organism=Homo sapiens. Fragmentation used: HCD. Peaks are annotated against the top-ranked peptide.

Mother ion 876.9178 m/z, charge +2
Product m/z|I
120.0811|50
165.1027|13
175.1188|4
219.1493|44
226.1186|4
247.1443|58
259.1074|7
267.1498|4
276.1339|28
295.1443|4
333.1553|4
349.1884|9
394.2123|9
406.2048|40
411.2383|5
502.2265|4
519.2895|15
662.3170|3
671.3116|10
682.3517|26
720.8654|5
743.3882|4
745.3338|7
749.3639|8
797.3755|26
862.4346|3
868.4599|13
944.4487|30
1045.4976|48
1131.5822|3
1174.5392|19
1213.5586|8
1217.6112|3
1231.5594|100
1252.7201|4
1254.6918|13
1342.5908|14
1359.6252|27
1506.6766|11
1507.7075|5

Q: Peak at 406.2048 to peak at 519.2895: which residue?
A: The gap amounts to 113.0847; the matching residue is leucine or isoleucine (L/I) at residue mass 113.0841.

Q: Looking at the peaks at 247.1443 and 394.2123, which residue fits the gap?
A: With a residue mass of 147.0684, phenylalanine (F) matches the gap of 147.0680.

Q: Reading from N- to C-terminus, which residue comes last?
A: The residue is arginine (R).

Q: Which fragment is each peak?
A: F immonium at 120.08, y1 at 175.12, a2 at 219.15, b2 at 247.14, FF-CO internal at 267.15, FQ internal at 276.13, FF internal at 295.14, FQG internal at 333.16, b3 at 394.21, y4 at 406.20, y5 at 519.29, y12-H2O++ at 671.31, y6 at 682.35, y13-NH3++ at 745.33, y7 at 797.38, y8 at 944.45, y9 at 1045.50, y10 at 1174.54, y11-H2O at 1213.56, y11 at 1231.56, y12-NH3 at 1342.59, y12 at 1359.63, y13 at 1506.68

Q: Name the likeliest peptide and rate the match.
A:
  VFFQGETFDYIGSSR [99%]